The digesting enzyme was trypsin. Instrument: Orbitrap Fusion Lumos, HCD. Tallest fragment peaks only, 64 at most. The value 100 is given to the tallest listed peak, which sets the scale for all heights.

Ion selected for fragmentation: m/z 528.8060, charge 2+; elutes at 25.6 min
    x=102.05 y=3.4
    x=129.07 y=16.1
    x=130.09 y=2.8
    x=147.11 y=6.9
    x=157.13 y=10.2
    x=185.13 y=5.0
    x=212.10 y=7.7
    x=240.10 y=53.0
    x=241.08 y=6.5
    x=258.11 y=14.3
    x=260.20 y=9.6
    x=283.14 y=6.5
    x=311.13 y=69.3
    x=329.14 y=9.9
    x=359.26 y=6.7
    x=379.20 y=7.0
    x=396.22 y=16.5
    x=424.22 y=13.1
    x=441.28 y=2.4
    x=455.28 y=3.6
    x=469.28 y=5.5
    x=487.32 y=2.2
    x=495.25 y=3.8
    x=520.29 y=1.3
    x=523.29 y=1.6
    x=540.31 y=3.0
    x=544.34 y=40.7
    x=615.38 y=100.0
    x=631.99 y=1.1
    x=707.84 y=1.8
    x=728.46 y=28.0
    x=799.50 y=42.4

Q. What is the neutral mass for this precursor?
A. (m/z − 1.00728) × 2 = 1055.597 Da.

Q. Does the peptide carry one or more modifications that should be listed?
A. Modifications to report: none.

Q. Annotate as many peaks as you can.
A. {"102.05": "a1", "129.07": "internal-AG", "130.09": "y1-NH3", "147.11": "y1", "157.13": "internal-AI-CO", "185.13": "internal-AI", "240.10": "b2-H2O", "241.08": "b2-NH3", "258.11": "b2", "260.20": "y2", "311.13": "b3-H2O", "329.14": "b3", "359.26": "y3", "424.22": "b4-H2O", "487.32": "y4", "495.25": "b5-H2O", "520.29": "precursor-NH3++", "544.34": "y5", "615.38": "y6", "728.46": "y7", "799.50": "y8"}

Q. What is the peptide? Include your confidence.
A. EQAIAGQVLK
How sure: 99%
Could also be: -

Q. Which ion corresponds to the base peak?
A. Peak at m/z 615.38, assigned y6: the last 6 residues (AGQVLK), charge 1+.